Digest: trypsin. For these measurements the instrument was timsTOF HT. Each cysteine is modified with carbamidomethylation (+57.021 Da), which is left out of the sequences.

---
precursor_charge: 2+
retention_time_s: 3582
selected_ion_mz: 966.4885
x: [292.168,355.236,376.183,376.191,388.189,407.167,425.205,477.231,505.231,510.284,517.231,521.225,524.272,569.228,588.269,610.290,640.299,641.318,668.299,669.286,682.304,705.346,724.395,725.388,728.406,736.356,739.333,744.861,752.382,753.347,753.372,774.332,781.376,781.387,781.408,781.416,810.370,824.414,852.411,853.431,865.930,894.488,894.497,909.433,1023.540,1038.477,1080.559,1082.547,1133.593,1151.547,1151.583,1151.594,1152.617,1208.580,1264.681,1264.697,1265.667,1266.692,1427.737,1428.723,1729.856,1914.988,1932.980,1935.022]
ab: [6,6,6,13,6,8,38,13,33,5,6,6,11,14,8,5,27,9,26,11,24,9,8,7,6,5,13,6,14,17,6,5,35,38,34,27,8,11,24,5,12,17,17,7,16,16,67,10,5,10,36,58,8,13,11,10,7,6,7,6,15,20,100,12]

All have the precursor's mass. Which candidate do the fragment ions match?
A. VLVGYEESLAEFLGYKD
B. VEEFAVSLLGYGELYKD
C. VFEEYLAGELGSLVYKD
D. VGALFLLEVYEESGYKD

Best fit: C
Matched b and y ions stand at 1 for A, 3 for B, 19 for C and 1 for D.

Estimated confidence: 0.99
Interpreted peaks:
m/z 376.183: b3
m/z 425.205: y3
m/z 477.231: a4
m/z 505.231: b4
m/z 524.272: y4
m/z 569.228: FEEY internal
m/z 640.299: a5
m/z 668.299: b5
m/z 724.395: y6
m/z 781.376: b6
m/z 781.408: y7
m/z 824.414: a7
m/z 852.411: b7
m/z 894.497: y8
m/z 909.433: b8
m/z 1023.540: y9
m/z 1038.477: b9
m/z 1080.559: y10
m/z 1133.593: y11-H2O
m/z 1151.547: b10
m/z 1151.594: y11
m/z 1208.580: b11
m/z 1264.681: y12
m/z 1427.737: y13